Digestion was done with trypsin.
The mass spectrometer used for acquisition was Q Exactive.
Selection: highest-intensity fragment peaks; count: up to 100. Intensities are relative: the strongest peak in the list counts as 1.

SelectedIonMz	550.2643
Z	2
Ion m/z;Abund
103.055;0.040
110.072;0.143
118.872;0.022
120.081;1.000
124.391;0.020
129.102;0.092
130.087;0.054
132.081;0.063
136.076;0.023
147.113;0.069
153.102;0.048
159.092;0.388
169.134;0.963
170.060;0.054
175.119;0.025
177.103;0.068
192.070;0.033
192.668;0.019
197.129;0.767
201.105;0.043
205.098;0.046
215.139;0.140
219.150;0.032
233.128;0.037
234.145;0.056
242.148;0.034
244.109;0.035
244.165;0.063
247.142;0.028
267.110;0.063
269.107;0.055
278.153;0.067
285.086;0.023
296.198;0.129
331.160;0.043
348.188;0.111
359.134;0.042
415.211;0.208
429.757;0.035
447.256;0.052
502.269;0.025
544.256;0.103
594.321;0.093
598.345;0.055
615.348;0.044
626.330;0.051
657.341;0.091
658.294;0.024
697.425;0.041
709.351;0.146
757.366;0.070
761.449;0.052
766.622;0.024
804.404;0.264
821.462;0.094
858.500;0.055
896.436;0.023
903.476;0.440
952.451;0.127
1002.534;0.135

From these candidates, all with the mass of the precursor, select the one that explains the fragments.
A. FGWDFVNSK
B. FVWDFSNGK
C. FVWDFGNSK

A, sequence FGWDFVNSK. b and y ions that find a matching peak: 8 for A, 3 for B and 5 for C.

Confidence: 0.99
What each peak is: Imm-F 120.081, y1-H2O 129.102, y1-NH3 130.087, y1 147.113, Imm-W 159.092, a2 177.103, b2 205.098, y2 234.145, y3-NH3 331.160, y3 348.188, GWD internal 359.134, y4 447.256, y5 594.321, y6 709.351, y8 952.451